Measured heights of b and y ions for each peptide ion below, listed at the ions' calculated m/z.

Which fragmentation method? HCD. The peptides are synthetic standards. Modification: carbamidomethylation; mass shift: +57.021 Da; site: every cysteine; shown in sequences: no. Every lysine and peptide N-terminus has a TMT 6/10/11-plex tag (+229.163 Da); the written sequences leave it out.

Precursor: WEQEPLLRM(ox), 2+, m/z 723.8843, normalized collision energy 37
166.053; 4 y1,
416.250; 22 b1,
545.292; 31 b2,
641.361; 14 b8++,
645.375; 14 y5,
673.351; 37 b3,
802.393; 100 b4,
899.446; 12 b5,
902.476; 2 y7,
1012.530; 39 b6,
1031.519; 2 y8,
1125.614; 26 b7

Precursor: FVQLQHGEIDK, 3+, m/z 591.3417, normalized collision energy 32
376.276; 32 y1,
377.239; 6 b1,
464.258; 60 y6++,
476.307; 15 b2,
491.303; 37 y2,
491.787; 31 b6++,
520.298; 31 b7++,
528.288; 2 y7++,
584.819; 53 b8++,
604.366; 78 b3,
641.361; 10 b9++,
648.859; 1 y9++,
698.393; 4 y10++,
698.875; 10 b10++,
717.450; 40 b4,
733.429; 28 y4,
790.451; 100 y5,
845.508; 81 b5,
927.510; 25 y6,
982.567; 2 b6,
1055.568; 2 y7,
1168.652; 2 y8

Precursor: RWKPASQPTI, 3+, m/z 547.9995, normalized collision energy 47
132.102; 37 y1,
193.639; 16 b1++,
233.150; 83 y2,
286.679; 4 b2++,
330.202; 28 y3,
465.308; 50 b3++,
513.834; 22 b4++,
549.353; 51 b5++,
572.351; 32 b2,
592.869; 100 b6++,
656.898; 50 b7++,
1184.730; 5 b6

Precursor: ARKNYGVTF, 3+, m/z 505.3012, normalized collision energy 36
166.086; 78 y1,
267.134; 59 y2,
301.207; 9 b1,
407.787; 5 b3++,
457.308; 5 b2,
464.808; 5 b4++,
546.340; 16 b5++,
574.851; 100 b6++,
607.348; 9 y8++,
624.385; 45 b7++,
674.909; 9 b8++,
1148.694; 5 b6

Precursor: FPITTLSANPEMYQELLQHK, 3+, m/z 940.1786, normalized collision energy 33
257.171; 10 y2++,
376.276; 80 y1,
377.239; 58 b1,
377.742; 10 y4++,
434.284; 9 y5++,
498.806; 6 y6++,
513.335; 100 y2,
587.375; 21 b3,
641.393; 58 y3,
644.367; 21 y8++,
688.423; 10 b4,
709.887; 14 y9++,
754.477; 53 y4,
789.471; 30 b5,
822.935; 37 y11++,
867.561; 36 y5,
902.555; 34 b6,
989.587; 20 b7,
996.604; 24 y6,
1060.624; 28 b8,
1124.662; 19 y7,
1174.667; 74 b9,
1221.649; 10 y19++,
1222.130; 12 b19++,
1287.726; 17 y8,
1400.762; 13 b11,
1418.766; 10 y9,
1644.862; 8 y11

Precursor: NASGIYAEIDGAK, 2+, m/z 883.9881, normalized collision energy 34
344.213; 25 b1,
376.276; 24 y1,
415.250; 21 b2,
447.313; 6 y2,
502.282; 16 b3,
504.334; 100 y3,
559.304; 21 b4,
619.361; 18 y4,
672.388; 30 b5,
732.445; 16 y5,
835.451; 20 b6,
861.488; 11 y6,
906.488; 13 b7,
932.525; 15 y7,
1035.531; 16 b8,
1095.588; 19 y8,
1148.615; 6 b9,
1208.672; 3 y9,
1263.642; 31 b10,
1265.694; 7 y10,
1320.663; 3 b11,
1352.726; 8 y11,
1391.700; 4 b12,
1423.763; 5 y12